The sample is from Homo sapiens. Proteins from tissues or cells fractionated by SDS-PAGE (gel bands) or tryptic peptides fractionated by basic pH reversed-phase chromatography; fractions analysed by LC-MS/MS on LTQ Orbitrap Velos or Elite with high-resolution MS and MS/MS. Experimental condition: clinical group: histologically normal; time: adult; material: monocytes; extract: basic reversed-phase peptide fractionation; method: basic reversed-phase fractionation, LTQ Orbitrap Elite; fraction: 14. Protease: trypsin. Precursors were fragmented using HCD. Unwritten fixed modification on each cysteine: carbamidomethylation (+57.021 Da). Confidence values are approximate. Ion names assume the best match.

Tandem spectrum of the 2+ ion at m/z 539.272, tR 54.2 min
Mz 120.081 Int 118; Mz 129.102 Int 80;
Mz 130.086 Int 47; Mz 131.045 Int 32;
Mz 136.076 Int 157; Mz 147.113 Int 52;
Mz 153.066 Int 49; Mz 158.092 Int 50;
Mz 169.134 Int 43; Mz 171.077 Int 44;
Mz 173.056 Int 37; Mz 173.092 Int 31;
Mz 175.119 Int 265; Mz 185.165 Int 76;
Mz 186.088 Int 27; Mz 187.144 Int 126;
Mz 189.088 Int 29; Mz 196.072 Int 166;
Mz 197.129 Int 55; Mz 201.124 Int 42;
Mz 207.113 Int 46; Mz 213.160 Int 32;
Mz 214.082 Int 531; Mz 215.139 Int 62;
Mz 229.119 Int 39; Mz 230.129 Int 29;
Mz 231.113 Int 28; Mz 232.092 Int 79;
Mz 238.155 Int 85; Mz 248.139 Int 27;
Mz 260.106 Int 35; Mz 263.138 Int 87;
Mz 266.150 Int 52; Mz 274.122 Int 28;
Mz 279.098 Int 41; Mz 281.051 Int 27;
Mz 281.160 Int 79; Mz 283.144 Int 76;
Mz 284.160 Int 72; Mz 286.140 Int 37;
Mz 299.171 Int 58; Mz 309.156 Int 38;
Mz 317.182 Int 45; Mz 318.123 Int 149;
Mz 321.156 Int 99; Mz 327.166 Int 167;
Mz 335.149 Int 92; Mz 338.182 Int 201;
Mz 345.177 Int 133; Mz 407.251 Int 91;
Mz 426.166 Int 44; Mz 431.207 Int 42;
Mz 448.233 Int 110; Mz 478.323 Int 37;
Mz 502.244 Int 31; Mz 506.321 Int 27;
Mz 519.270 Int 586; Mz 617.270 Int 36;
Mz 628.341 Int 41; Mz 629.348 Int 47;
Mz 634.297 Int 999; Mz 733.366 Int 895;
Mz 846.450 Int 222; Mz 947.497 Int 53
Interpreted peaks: 175.119: y1, 335.149: y2, 448.233: y3, 519.270: y4, 634.297: y5, 733.366: y6, 846.450: y7, 947.497: y8, 131.045: b1, 232.092: b2, 345.177: b3, 158.092: y1-NH3, 318.123: y2-NH3, 431.207: y3-NH3, 502.244: y4-NH3, 617.270: y5-NH3, 214.082: b2-H2O, 327.166: b3-H2O, 317.182: a3, 185.165: internal LV-CO, 187.144: internal TL-CO, 197.129: internal TL-H2O, 213.160: internal LV, 215.139: internal TL, 274.122: internal LC, 286.140: internal VDA
Candidates:
#1 [Carbamyl]-STLVDALCR: 0.99
Modified residues: carbamylation on the N-terminus
Elemental formula: C43H76N14O16S
Theoretical neutral mass: 1076.5284 Da
Protein match: Tripeptidyl-peptidase 2 (TPP2, P29144)
Location: 1118-1126
Species: Homo sapiens
Measured neutral mass: 1076.529 Da